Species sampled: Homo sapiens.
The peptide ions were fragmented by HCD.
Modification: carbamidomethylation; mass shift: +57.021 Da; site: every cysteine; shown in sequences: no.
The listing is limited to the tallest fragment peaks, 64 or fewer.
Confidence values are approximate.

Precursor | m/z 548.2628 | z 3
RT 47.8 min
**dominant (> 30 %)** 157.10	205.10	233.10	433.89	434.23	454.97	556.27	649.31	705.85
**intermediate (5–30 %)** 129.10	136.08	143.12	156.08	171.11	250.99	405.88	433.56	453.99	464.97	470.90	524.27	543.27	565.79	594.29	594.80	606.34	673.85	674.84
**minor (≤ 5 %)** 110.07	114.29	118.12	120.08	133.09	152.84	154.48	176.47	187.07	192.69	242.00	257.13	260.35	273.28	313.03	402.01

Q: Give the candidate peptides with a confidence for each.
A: TMIGEPM[+15.9949]NFVHLTH
Conf.: very strong

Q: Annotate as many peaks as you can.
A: 110.07 imm H, 120.08 imm F, 143.12 int IG-28, 156.08 y1, 171.11 int IG, 187.07 int GE, 205.10 a2, 233.10 b2, 257.13 y2, 434.23 y7(2+), 470.90 y12(3+), 524.27 y9-64(2+), 556.27 y9(2+), 606.34 y5, 649.31 y11(2+), 705.85 y12(2+)